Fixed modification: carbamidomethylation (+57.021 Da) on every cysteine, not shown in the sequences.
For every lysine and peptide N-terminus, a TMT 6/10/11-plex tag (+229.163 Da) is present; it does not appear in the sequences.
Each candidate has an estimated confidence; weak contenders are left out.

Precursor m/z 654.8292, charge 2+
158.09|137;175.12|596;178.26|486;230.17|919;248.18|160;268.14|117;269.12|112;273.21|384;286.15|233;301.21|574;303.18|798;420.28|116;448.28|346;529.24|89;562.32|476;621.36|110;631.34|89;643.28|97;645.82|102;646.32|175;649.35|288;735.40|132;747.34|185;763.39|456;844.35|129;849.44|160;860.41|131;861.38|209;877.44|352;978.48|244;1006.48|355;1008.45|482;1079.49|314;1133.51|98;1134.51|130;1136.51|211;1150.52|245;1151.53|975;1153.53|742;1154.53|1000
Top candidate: AFNSNNEQR
Certainty: confident
Intensity explained: 65%; Bonds covered: 8 of 8; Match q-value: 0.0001; Observed mass: 1307.644 Da
Marked peaks: 175.12 is y(1) +R, 303.18 is y(2) +Q, 747.34 is y(6), 861.38 is y(7) +N, 1008.45 is y(8) +F, 301.21 is b(1) +A, 448.28 is b(2) +F, 562.32 is b(3) +N, 649.35 is b(4) +S, 763.39 is b(5) +N, 877.44 is b(6) +N, 1006.48 is b(7) +E, 158.09 is y(1)-17, 286.15 is y(2)-17, 529.24 is y(4)-17, 643.28 is y(5)-17, 844.35 is y(7)-17, 631.34 is b(4)-18, 860.41 is b(6)-17, 273.21 is a(1), 420.28 is a(2), 621.36 is a(4), 735.40 is a(5), 849.44 is a(6), 978.48 is a(7), 645.82 is prec-18^2, 646.32 is prec-17^2, 230.17 is tag ion

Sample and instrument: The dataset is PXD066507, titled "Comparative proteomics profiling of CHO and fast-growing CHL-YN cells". The biological material was derived from Cricetulus griseus. Sample details: tmt channels: CHO-K1-IgG cells, CHL-YN-IgG cells, lung tissue (triplicates); fraction: 24. Proteins were subjected to digestion with trypsin. The measurements used Orbitrap Fusion Lumos as the mass spectrometer and HCD for fragmentation.